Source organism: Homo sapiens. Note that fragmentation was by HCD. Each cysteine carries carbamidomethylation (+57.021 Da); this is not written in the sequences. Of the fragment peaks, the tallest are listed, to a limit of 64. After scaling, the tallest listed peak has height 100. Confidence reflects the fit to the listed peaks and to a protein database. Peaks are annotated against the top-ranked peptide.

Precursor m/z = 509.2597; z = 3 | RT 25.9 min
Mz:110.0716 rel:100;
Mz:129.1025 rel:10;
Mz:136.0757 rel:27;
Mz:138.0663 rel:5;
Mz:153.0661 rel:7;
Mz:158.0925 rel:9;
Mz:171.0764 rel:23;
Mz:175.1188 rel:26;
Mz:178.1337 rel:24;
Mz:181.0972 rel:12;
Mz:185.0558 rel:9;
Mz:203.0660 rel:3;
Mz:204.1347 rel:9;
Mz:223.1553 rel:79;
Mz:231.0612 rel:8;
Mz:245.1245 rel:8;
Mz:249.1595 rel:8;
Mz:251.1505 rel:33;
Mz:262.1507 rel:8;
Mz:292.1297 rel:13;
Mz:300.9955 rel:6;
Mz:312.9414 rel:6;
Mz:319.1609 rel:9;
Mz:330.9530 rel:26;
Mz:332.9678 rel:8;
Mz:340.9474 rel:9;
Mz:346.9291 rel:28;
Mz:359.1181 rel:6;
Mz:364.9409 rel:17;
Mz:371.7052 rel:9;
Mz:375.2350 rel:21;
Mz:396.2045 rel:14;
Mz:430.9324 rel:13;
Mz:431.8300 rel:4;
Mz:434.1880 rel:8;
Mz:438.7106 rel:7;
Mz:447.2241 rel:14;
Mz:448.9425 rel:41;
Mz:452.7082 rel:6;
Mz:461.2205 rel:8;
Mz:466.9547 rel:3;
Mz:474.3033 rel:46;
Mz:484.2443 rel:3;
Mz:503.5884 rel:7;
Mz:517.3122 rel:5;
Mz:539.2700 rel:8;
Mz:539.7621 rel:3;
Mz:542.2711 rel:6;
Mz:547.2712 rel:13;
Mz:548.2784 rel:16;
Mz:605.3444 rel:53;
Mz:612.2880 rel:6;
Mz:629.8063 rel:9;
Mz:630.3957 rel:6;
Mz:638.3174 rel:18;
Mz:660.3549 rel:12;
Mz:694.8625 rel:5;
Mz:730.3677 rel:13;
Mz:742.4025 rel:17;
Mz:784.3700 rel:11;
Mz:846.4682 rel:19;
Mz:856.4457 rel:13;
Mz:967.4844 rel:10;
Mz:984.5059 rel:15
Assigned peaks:
175.1188: y1 +R
262.1507: y2 +S
375.2350: y3 +L
474.3033: y4 +V
605.3444: y5 +M
742.4025: y6 +H
371.7052: y6^2
856.4457: y7 +N
984.5059: y8 +Q
638.3174: y10^2 +YQ
694.8625: y11^2 +I
251.1505: b2 +HI
542.2711: b4 +YQ
784.3700: b6 +QN
461.2205: b7^2 +H
158.0925: y1-NH3
245.1245: y2-NH3
967.4844: y8-NH3
484.2443: y8-NH3^2
629.8063: y10-NH3^2
396.2045: b3-H2O
452.7082: b7-NH3^2
223.1553: a2
503.5884: p-NH3^3
292.1297: internal YQ
110.0716: immonium H
136.0757: immonium Y
Sequence: HIYQQNHMVLSR (confidence 99%)
Precursor error: -3.1 ppm; Matched intensity: 57%; From protein: Zinc finger protein Aiolos (IKZF3, Q9UKT9); Protein positions: 399-410; Organism: Homo sapiens; Neutral mass: 1524.757 Da; Order not shown by the fragments: Y3-Q4